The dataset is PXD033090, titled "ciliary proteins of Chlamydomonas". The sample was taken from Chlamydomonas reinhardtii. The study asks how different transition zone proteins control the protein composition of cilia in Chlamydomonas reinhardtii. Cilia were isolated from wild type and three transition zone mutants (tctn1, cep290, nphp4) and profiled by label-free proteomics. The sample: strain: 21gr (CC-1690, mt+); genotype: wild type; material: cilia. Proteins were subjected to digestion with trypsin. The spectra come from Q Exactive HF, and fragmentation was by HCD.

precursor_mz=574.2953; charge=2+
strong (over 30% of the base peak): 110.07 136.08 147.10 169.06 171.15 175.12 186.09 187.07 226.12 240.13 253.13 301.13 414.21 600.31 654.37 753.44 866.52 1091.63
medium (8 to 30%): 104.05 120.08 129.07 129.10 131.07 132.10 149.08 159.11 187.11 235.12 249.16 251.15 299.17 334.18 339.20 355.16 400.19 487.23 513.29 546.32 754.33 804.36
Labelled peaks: y1 +L (132.10), y4 +HLM (513.29), b2 +EG (187.07), b2-H2O (169.06), b4-H2O (355.16), int. YHL (414.21), int. SVYH (487.23), Imm-M (104.05), Imm-H (110.07), Imm-Y (136.08)
Best match: EGVSVYHLML - 0.65; else another sequence or form - 0.35
Neutral mass: 1146.576 Da